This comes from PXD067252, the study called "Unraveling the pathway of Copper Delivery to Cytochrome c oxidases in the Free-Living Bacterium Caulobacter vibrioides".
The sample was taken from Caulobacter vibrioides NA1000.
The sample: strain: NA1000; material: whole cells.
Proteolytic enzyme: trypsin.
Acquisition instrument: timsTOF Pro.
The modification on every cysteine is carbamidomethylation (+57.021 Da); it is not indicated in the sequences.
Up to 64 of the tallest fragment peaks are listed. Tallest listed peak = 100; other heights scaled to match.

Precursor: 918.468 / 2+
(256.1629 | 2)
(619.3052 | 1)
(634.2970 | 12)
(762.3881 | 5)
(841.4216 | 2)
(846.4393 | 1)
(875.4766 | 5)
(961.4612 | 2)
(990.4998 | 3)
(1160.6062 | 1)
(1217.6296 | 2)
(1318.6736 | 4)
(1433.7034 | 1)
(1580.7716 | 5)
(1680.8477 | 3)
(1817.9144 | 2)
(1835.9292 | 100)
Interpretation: GVVFDTGGLDIKPSAGM[Oxidation]R
Est. probability: 80%
Next best: GVVFDTGGLDIKPSSGMR (10%)
Another sequence also explains some of the peaks.
Annotated peaks (best match):
256.1629 → b3
619.3052 → b6
634.2970 → y6
762.3881 → y7
846.4393 → b9
875.4766 → y8
961.4612 → b10
990.4998 → y9
1160.6062 → y11
1217.6296 → y12
1318.6736 → y13
1433.7034 → y14
1580.7716 → y15
1835.9292 → precursor